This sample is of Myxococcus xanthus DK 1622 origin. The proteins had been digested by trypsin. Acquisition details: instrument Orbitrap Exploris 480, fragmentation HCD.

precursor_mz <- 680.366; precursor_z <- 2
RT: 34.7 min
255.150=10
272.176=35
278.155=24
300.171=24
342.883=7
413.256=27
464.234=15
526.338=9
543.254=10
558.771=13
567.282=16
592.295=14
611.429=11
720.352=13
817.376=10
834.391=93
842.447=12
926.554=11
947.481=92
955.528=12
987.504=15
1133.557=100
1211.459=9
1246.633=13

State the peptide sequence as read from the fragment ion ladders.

Given a precursor m/z of 680.366 and a charge of 2+, the neutral mass equals 1358.717 Da.

y series | from C-terminus | start H2O + H+ (19.018):
y2 278.155: +259.137 = tentatively K + M, order unknown
y3 464.234: +186.079 = W
y4 592.295: +128.061 = Q
y5 720.352: +128.057 = Q
y6 834.391: +114.039 = N
y7 947.481: +113.090 = L/I
y8 1133.557: +186.076 = W
y9 1246.633: +113.076 = L/I
Step from the last y ion to MH+: 113.09 = L/I

Series: b; read from: N-terminus; start: a proton (1.007):
b ion 413.256: +412.249 = residues left unassigned
b ion 526.338: +113.082 = L/I

Putting the steps together: LLWLNQQW[259.137]. This is not a full sequence. Any L could be I.

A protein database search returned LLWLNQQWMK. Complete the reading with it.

Gap 259.137 -> MK (259.135)
Calculated mass 1358.717 Da; observed 1358.717 Da.

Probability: 0.99
Matched peaks: 272.176 int(LW-CO) | 278.155 y2 | 300.171 int(LW) | 413.256 b3 | 464.234 y3 | 526.338 b4 | 558.771 y8-NH3++ | 567.282 y8++ | 592.295 y4 | 720.352 y5 | 817.376 y6-NH3 | 834.391 y6 | 947.481 y7 | 1133.557 y8 | 1246.633 y9